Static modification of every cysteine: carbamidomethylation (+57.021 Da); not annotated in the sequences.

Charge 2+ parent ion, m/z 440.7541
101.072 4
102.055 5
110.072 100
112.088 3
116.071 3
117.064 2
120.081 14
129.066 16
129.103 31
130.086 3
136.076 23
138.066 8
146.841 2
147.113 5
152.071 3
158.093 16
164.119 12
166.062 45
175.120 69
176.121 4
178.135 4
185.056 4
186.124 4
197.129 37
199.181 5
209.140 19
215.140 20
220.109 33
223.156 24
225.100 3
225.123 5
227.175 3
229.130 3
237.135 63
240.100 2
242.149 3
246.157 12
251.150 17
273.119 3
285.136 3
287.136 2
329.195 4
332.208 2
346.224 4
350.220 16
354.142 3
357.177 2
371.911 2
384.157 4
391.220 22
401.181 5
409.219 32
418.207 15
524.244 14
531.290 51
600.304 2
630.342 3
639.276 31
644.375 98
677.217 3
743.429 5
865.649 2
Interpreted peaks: imm. Q = 101.072, imm. H = 110.072, imm. R-NH3 = 112.088, y1-NH3 = 158.093, y1 = 175.120, y1 isotope = 176.121, internal LI-CO = 199.181, a2 = 209.140, internal HL-CO = 223.156, internal LI = 227.175, b2 = 237.135, internal IQ = 242.149, internal HL = 251.150, y2-NH3 = 273.119, b3-H2O = 332.208, b3 = 350.220, internal IQD = 357.177, y6 2+ = 391.220, y3-NH3 = 401.181, y3 = 418.207, y4 = 531.290, y5 = 644.375
Sequence: VHLIQDR 0.99
PTMs: none | Error: +1.1 ppm | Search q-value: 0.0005 | Observed mass: 879.494 Da | Order not shown by the fragments: Q5-D6

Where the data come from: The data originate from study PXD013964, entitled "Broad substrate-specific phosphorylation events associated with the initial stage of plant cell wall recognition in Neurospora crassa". The sample derives from Neurospora crassa. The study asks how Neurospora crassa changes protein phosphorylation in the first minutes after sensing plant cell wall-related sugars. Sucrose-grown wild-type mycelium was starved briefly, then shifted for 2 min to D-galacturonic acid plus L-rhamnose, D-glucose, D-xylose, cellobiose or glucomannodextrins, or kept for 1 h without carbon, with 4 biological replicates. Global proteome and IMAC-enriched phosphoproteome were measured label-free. Sample details: strain: FGSC 2489; genotype: wild type; medium: Vogel's salts, pre-grown on 2% sucrose; treatment: D-xylose; dose: 2 mM; time: 2 minute. Proteins were cut into peptides with trypsin. Acquisition instrument: Q Exactive.